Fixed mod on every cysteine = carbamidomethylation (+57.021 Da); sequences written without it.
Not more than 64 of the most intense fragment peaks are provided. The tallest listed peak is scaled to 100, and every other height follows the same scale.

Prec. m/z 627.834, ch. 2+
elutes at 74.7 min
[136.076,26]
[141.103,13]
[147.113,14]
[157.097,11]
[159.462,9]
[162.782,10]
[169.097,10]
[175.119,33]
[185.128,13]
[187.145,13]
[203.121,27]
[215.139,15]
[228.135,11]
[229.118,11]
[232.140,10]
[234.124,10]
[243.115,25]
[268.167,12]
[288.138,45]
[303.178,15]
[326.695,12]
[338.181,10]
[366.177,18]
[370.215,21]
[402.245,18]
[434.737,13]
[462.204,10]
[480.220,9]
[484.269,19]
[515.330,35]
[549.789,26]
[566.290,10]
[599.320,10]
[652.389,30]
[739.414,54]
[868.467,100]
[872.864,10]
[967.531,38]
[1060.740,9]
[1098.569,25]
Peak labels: 157.097: b2; 175.119: y1; 228.135: int VAG; 229.118: int VE; 232.140: y2; 288.138: b3; 303.178: y3; 326.695: y6^2; 338.181: int SHL; 370.215: y7^2; 402.245: y4; 434.737: y8^2; 484.269: y9^2; 515.330: y5; 549.789: y10^2; 599.320: y11^2; 652.389: y6; 739.414: y7; 868.467: y8; 967.531: y9; 1098.569: y10
Suggested sequence: GVMVESHLVAGR (99%)
Modified residues: none
Calculated monoisotopic mass: 1253.6550 Da
Share of listed intensity explained: 68%
Protein match: Phospho-2-dehydro-3-deoxyheptonate aldolase (aroG, Q1LPQ1)
Location: 298-309
Neutral mass: 1253.653 Da
Residues whose order the peaks leave open: none

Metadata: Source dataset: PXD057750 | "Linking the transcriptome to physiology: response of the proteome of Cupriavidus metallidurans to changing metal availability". Species sampled: Cupriavidus metallidurans CH34. Experimental condition: medium: Tris-buffered mineral salt medium with sodium gluconate. Cleavage enzyme: trypsin. Spectra were recorded on Orbitrap Exploris 480 using HCD fragmentation.